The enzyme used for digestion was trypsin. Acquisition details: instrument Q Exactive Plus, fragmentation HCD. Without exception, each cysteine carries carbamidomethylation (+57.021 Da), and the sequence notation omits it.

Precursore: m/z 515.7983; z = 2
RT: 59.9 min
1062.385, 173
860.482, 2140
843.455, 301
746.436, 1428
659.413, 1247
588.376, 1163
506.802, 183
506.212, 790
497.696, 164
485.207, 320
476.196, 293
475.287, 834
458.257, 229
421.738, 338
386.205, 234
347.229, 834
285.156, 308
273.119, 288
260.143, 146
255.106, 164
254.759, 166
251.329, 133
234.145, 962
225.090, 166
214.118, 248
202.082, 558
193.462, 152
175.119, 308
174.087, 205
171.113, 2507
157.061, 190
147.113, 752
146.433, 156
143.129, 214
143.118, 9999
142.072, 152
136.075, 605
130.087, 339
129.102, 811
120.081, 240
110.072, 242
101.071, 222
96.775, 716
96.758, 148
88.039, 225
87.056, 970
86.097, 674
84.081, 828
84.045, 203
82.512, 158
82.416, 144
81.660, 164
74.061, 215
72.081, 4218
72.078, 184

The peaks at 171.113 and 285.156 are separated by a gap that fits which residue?
The match is asparagine (N): gap 114.043, residue mass 114.043.

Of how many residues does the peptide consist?
10 amino acid residues.

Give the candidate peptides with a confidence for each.
AVNSALQLSK
Estimated confidence: almost certain

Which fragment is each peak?
m/z 147.11: y1
m/z 234.15: y2
m/z 347.23: y3
m/z 475.29: y4
m/z 588.38: y5
m/z 659.41: y6
m/z 746.44: y7
m/z 860.48: y8
m/z 171.11: b2
m/z 285.16: b3
m/z 129.10: y1-H2O
m/z 130.09: y1-NH3
m/z 458.26: y4-NH3
m/z 843.46: y8-NH3
m/z 421.74: y8-H2O²⁺
m/z 143.12: a2
m/z 174.09: internal NS-CO
m/z 202.08: internal NS
m/z 214.12: internal VN
m/z 273.12: internal NSA
m/z 386.21: internal NSAL
m/z 72.08: imm. V
m/z 84.05: imm. Q-NH3
m/z 84.08: imm. K-NH3
m/z 86.10: imm. L/I
m/z 87.06: imm. N
m/z 101.07: imm. Q

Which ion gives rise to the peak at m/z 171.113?
Ion: b2. m/z: 171.113. Corresponds to the first 2 residues (AV), charge 1+.